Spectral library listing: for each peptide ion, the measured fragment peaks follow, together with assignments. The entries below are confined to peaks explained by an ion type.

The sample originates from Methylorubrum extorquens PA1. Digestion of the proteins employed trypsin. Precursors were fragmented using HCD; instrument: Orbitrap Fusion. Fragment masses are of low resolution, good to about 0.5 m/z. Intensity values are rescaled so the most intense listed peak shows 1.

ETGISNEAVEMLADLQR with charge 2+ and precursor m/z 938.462
602.36;1.000 "y(5) or b(6)" / 531.35;0.937 "y(4)"
1145.76;0.893 "y(10)" / 1074.54;0.828 "y(9)"
975.56;0.772 "y(8)" / 846.50;0.614 "y(7)"
715.53;0.439 "y(6)" / 288.18;0.355 "b(3)"
416.26;0.334 "y(3)" / 175.11;0.329 "y(1)"
847.63;0.327 "y(7) M+1" / 1327.70;0.294 "b(13)-H2O"
1075.62;0.286 "y(9) M+1" / 303.29;0.278 "y(2)"
373.23;0.250 "a(4)"
Confidence: 0.99

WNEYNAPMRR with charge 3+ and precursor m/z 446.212
575.88;1.000 "y(9)++" / 159.06;0.519 "W immonium"
454.36;0.511 "y(7)++" / 518.92;0.506 "y(8)++"
509.91;0.323 "y(8)-H2O++" / 372.61;0.292 "y(6)++"
175.14;0.222 "y(1)" / 315.84;0.162 "y(5)++"
559.42;0.158 "y(4)" / 284.06;0.142 "b(2)-NH3"
136.16;0.135 "Y immonium" / 727.40;0.123 "y(6)-NH3"
280.12;0.097 "y(4)++" / 429.27;0.082 "b(7)-H2O++"
744.49;0.058 "y(6)" / 331.23;0.054 "y(2)"
158.10;0.051 "y(1)-NH3"
Confidence: 0.99

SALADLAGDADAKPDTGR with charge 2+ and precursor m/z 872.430
545.19;1.000 "y(5)" / 458.22;0.626 "b(5)"
333.15;0.566 "y(3)" / 272.13;0.468 "b(3)"
863.76;0.437 "prec-H2O++" / 175.17;0.402 "y(1)"
744.49;0.380 "y(7)" / 793.88;0.379 "y(16)++"
673.32;0.364 "y(6)" / 1102.53;0.340 "y(11)"
587.43;0.316 "y(12)++" / 1045.51;0.264 "y(10)"
546.14;0.220 "y(5) M+1" / 600.28;0.209 "b(13)++"
Confidence: 0.99

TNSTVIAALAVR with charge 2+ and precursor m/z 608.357
713.52;1.000 "y(7)" / 600.39;0.609 "y(6)"
216.13;0.346 "b(2)" / 1000.61;0.315 "y(10)"
529.35;0.312 "y(5)" / 714.52;0.310 "y(7) M+1"
812.64;0.287 "y(8)" / 913.65;0.174 "y(9)"
386.20;0.160 "b(4)-H2O" / 458.38;0.130 "y(4)"
601.38;0.127 "y(6) M+1" / 285.10;0.121 "b(3)-H2O"
813.66;0.115 "y(8) M+1" / 485.28;0.109 "b(5)-H2O"
1001.69;0.103 "y(10) M+1" / 175.10;0.093 "y(1)"
599.61;0.087 "prec-H2O++" / 345.23;0.084 "y(3)"
303.10;0.079 "b(3)" / 914.68;0.063 "y(9) M+1"
503.20;0.044 "b(5)" / 475.19;0.042 "a(5)"
274.25;0.037 "y(2)" / 188.11;0.037 "a(2)"
530.37;0.036 "y(5) M+1"
Confidence: 0.99